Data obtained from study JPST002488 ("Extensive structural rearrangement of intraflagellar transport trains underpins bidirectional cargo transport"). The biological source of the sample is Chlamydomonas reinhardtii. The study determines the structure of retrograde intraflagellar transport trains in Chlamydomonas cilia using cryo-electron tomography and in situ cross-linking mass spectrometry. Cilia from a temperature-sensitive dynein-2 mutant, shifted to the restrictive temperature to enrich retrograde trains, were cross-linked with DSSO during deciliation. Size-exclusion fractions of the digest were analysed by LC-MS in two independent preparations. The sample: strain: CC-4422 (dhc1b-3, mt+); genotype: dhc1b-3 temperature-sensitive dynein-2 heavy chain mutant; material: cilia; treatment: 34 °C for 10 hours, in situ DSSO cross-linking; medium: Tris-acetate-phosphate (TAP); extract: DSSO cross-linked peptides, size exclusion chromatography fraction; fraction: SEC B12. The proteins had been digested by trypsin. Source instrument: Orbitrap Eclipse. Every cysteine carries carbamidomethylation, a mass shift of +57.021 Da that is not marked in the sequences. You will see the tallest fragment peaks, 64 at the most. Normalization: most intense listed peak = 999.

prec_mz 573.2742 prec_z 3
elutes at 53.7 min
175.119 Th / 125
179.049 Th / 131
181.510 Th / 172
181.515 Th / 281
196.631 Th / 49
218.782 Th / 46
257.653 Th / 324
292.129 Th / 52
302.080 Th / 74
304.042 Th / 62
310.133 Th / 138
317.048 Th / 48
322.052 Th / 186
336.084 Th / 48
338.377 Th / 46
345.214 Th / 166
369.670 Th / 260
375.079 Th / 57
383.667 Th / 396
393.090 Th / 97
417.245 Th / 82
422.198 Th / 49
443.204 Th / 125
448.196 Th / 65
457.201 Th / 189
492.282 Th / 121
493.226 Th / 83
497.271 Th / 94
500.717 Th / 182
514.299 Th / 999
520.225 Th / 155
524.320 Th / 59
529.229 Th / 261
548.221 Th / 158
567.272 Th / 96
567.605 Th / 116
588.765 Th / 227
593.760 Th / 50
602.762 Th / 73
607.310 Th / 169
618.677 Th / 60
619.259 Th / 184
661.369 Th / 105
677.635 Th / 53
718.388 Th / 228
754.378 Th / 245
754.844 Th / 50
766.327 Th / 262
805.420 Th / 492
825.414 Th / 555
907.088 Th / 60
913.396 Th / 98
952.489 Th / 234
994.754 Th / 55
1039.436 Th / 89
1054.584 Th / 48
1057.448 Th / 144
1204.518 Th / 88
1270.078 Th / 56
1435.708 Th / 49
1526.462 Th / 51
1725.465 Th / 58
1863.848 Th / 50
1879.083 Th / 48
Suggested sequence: DSHAHAFFSGFPLER
Probability: 0.99
Modified residues: none
Monoisotopic mass: 1716.8009 Da
Precursor mass error: -0.0 ppm
Protein: Uncharacterized protein (CHLRE_05g246300v5, A0A2K3DS50)
Position in protein: 31-45
Taxon: Chlamydomonas reinhardtii
Precursor neutral mass: 1716.801 Da
Order not shown by the fragments: D1-H5, L13-E14
Fragment ions: {"175.12": "y1", "257.65": "y4^2", "292.13": "internal-FSG", "310.13": "b6^2", "383.67": "b7^2", "417.25": "y3", "448.20": "b8-H2O^2", "457.20": "b8^2", "497.27": "y4-NH3", "500.72": "b9^2", "514.30": "y4", "520.23": "b10-H2O^2", "529.23": "b10^2", "548.22": "b5", "567.27": "prec-H2O^3", "567.61": "prec-H2O^3 13C", "593.76": "b11-H2O^2", "602.76": "b11^2", "619.26": "b6", "661.37": "y5", "718.39": "y6", "766.33": "b7", "805.42": "y7", "913.40": "b8", "952.49": "y8", "1039.44": "b10-H2O", "1057.45": "b10", "1204.52": "b11"}